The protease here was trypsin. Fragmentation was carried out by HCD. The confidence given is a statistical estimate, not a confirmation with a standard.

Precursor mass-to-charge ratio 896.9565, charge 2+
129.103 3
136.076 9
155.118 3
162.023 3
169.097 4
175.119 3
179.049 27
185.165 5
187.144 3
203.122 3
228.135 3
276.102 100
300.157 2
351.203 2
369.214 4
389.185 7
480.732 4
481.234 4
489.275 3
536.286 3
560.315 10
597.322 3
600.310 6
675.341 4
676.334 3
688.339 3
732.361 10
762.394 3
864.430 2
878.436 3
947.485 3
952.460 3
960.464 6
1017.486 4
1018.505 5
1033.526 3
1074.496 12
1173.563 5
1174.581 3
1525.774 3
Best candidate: VMSALGEYLNVNILPC[+57.0215] (0.70); something unlisted (0.30)
Neutral mass: 1791.898 Da
Explained peaks: 136.076 -> immonium Y, 179.049 -> y1, 203.122 -> a2, 228.135 -> internal LN, 276.102 -> y2, 300.157 -> internal LGE, 389.185 -> b4, 688.339 -> b7